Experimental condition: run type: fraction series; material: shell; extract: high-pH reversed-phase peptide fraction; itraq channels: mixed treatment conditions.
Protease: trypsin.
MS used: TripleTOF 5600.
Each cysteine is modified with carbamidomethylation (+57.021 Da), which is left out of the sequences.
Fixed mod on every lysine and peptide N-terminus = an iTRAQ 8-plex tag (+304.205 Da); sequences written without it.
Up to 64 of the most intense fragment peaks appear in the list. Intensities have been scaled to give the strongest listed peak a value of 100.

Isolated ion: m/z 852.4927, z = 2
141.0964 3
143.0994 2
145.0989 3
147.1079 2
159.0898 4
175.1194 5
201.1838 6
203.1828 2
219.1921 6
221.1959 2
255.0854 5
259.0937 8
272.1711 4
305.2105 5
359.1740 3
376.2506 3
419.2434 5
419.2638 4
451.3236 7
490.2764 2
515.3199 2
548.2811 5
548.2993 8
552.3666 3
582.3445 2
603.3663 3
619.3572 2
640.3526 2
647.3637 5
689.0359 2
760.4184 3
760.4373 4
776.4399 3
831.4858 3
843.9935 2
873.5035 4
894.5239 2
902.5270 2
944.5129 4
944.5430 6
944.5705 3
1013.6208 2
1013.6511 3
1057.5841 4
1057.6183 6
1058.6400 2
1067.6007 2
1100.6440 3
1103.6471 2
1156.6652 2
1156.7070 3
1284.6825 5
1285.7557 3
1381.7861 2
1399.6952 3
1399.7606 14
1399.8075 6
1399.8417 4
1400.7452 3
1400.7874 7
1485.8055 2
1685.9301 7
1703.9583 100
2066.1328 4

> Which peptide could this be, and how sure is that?
NEVIALMNLLNR (99%)

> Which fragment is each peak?
175.1194 y1; 305.2105 tag ion; 419.2638 b1; 515.3199 y4; 548.2993 b2; 647.3637 b3; 760.4184 y6; 760.4373 b4; 831.4858 b5; 843.9935 prec-NH3++; 873.5035 y7; 944.5430 y8; 944.5705 b6; 1057.6183 y9; 1156.7070 y10

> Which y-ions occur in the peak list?
y1, y4, y6, y7, y8, y9 and y10.

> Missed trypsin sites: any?
Missed sites: 0.

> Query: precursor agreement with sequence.
Calculated m/z: 852.4926; error: +0.1 ppm.